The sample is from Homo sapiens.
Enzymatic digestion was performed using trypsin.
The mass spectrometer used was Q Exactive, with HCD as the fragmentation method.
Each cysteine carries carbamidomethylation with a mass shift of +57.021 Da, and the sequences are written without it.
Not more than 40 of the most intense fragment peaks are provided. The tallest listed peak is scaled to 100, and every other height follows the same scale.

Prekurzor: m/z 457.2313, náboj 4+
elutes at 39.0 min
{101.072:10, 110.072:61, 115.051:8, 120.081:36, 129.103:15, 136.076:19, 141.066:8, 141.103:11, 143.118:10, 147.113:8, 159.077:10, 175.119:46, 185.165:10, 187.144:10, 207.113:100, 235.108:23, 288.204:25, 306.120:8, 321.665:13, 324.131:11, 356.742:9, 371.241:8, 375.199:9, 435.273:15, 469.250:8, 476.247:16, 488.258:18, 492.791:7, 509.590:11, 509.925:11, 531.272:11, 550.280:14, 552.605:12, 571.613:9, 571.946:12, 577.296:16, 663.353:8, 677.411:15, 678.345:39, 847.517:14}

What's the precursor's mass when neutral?
M = (m/z − 1.00728) × 4 = 1824.896 Da.

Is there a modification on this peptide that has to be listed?
Yes - oxidation on M5 and a diglycine remnant of ubiquitin on K11.

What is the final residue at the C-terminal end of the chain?
R = arginine.

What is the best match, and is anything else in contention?
IGEHM(+15.99)EEHGIK(+114.04)FIR
Certainty: 99%

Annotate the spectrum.
110.072: imm. H | 120.081: imm. F | 143.118: a2 | 175.119: y1 | 288.204: y2 | 306.120: internal GEH-H2O | 324.131: internal GEH | 435.273: y3 | 492.791: y7^2 | 509.590: y11^3 | 509.925: y11^3 13C | 552.605: y12^3 | 571.613: y13^3 | 571.946: y13^3 13C | 677.411: y4 | 847.517: y6

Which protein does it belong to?
Thioredoxin reductase 1, cytoplasmic (TXNRD1, Q16881), residues 386 to 399.

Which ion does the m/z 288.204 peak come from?
m/z 288.204 is due to y2, that is, the last 2 residues (IR), charge 1+.

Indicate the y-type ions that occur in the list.
y1, y2, y3, y4, y6, y7, y11, y12 and y13.